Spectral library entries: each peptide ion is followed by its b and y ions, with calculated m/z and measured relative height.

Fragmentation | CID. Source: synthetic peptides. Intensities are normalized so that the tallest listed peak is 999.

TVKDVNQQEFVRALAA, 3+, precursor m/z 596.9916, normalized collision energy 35
<peaks>
• 201.12,15 [b2]
• 393.21,15 [b7^2]
• 457.24,77 [b8^2]
• 501.31,77 [y5]
• 502.78,46 [y9^2]
• 521.76,215 [b9^2]
• 566.81,31 [y10^2]
• 644.83,46 [b11^2]
• 722.88,46 [b12^2]
• 747.45,154 [y7]
• 758.40,323 [b13^2]
• 785.42,61 [b7]
• 794.93,154 [y14^2]
• 814.94,722 [b14^2]
• 850.46,999 [b15^2]
• 876.49,77 [y8]
</peaks>

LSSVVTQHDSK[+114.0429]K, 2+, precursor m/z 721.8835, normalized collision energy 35
<peaks>
• 288.16,20 [b3]
• 387.22,50 [b4]
• 389.25,80 [y2]
• 426.73,20 [b8^2]
• 428.72,10 [y6^2]
• 476.28,400 [y3]
• 479.24,70 [y7^2]
• 486.29,60 [b5]
• 528.78,230 [y8^2]
• 578.31,200 [y9^2]
• 587.34,20 [b6]
• 591.31,340 [y4]
• 621.83,629 [y10^2]
• 648.83,100 [b11^2]
• 665.34,410 [y11^2]
• 728.37,170 [y5]
• 852.46,150 [b8]
• 856.43,210 [y6]
• 957.47,999 [y7]
• 967.48,330 [b9]
• 1054.52,80 [b10]
• 1056.54,460 [y8]
• 1155.61,40 [y9]
• 1242.64,10 [y10]
• 1296.65,110 [b11]
• 1329.68,10 [y11]
</peaks>

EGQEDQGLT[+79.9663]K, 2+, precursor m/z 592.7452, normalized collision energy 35
<peaks>
• 187.07,40 [b2]
• 313.65,10 [y5^2]
• 315.13,90 [b3]
• 328.13,440 [y2]
• 435.68,20 [y7^2]
• 441.21,180 [y3]
• 444.17,50 [b4]
• 498.23,999 [y4]
• 499.71,559 [y8^2]
• 528.22,240 [y9^2]
• 559.20,300 [b5]
• 626.29,220 [y5]
• 687.26,90 [b6]
• 741.32,799 [y6]
• 744.28,40 [b7]
• 857.36,90 [b8]
• 870.36,310 [y7]
• 998.42,20 [y8]
• 1038.38,20 [b9]
</peaks>

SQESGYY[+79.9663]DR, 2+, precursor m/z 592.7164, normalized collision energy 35
<peaks>
• 175.12,20 [y1]
• 216.10,440 [b2]
• 290.15,50 [y2]
• 345.14,310 [b3]
• 377.13,10 [y5^2]
• 432.17,150 [b4]
• 485.17,50 [y7^2]
• 489.19,50 [b5]
• 533.18,370 [y3]
• 549.20,50 [y8^2]
• 652.26,90 [b6]
• 696.24,210 [y4]
• 753.26,649 [y5]
• 840.29,999 [y6]
• 895.29,30 [b7]
• 969.33,729 [y7]
• 1010.31,40 [b8]
</peaks>

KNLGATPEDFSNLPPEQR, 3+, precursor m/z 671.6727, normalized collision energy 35
<peaks>
• 303.18,30 [y2]
• 313.67,330 [y5^2]
• 356.23,10 [b3]
• 370.21,20 [y6^2]
• 427.23,10 [y7^2]
• 432.22,10 [y3]
• 484.29,50 [b5]
• 529.27,130 [y4]
• 537.27,20 [b10^2]
• 544.28,20 [y9^2]
• 580.78,40 [b11^2]
• 585.34,80 [b6]
• 601.79,10 [y10^2]
• 626.33,999 [y5]
• 637.80,70 [b12^2]
• 694.35,619 [b13^2]
• 714.84,60 [y12^2]
• 739.41,40 [y6]
• 742.87,10 [b14^2]
• 765.37,40 [y13^2]
• 791.40,10 [b15^2]
• 811.43,10 [b8]
• 853.45,30 [y7]
• 855.92,30 [b16^2]
• 919.95,30 [b17^2]
• 926.46,10 [b9]
• 940.48,20 [y8]
• 942.96,10 [y17^2]
• 1073.53,20 [b10]
• 1274.60,10 [b12]
• 1387.69,90 [b13]
</peaks>